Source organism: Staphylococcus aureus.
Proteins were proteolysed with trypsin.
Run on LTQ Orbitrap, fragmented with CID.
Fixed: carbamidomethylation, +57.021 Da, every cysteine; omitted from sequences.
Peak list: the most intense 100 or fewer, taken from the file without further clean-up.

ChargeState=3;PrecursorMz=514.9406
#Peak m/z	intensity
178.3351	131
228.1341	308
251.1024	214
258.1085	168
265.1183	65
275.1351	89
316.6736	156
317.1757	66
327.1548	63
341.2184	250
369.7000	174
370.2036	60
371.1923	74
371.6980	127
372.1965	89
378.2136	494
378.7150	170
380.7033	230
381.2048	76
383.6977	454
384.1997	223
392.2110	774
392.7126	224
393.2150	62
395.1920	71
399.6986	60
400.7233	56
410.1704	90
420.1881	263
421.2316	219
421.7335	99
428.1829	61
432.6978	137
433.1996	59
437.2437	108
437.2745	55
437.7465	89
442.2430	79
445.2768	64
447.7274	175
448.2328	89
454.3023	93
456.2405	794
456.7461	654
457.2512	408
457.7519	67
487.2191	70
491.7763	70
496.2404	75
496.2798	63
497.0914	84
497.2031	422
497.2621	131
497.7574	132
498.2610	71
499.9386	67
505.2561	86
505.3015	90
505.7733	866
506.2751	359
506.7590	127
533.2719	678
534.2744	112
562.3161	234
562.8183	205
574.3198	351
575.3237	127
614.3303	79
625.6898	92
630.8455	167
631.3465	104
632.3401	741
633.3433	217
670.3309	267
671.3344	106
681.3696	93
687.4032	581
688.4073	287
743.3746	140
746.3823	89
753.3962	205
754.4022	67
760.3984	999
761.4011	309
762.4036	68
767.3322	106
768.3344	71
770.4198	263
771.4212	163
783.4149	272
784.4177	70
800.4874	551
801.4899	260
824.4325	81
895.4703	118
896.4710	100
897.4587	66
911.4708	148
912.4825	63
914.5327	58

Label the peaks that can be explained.
y3 +HTY = 420.19; y4 +L = 533.27; y5 +V = 632.34; y5^2 = 316.67; y6 +Q = 760.40; y6^2 = 380.70; y7^2 +L = 437.24; b6 = 670.33; b7 +L = 783.41; b7^2 = 392.21; b8 +Q = 911.47; b8^2 = 456.24; b9^2 +V = 505.77; b10^2 +L = 562.32; b11^2 +H = 630.85; b12^2 +T = 681.37; y2-H2O = 265.12; y5-H2O = 614.33; y6-NH3 = 743.37; y6-H2O^2 = 371.70; b6-NH3^2 = 327.15; b7-NH3^2 = 383.70; b8-NH3^2 = 447.73; b9-NH3^2 = 497.26; internal QV = 228.13; internal LQV = 341.22; internal LQVL = 454.30; y5^2 M+1 = 317.18; y6-H2O^2 M+1 = 372.20; y6^2 M+1 = 381.20; b7-NH3^2 M+1 = 384.20; b7^2 M+1 = 392.71; b7^2 M+2 = 393.22; y7^2 M+1 = 437.75; b8-NH3^2 M+1 = 448.23; b8^2 M+1 = 456.75; b8^2 M+2 = 457.25; b8^2 M+3 = 457.75; b9^2 M+1 = 506.28; y4 M+1 = 534.27; b10^2 M+1 = 562.82; b11^2 M+1 = 631.35; y5 M+1 = 633.34; b6 M+1 = 671.33; y6 M+1 = 761.40; y6 M+2 = 762.40; b7 M+1 = 784.42

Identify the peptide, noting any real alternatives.
- GLHYQALQVLHTY (99%)

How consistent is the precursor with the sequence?
m/z calculated: 514.9403. Resulting error: +0.6 ppm.

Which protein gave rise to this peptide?
Probable glycine dehydrogenase (decarboxylating) subunit 1 (gcvPA, P64217), residues 163 to 175.

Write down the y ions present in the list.
y3, y4, y5, y6 and y7.

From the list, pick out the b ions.
b6, b7, b8, b9, b10, b11 and b12.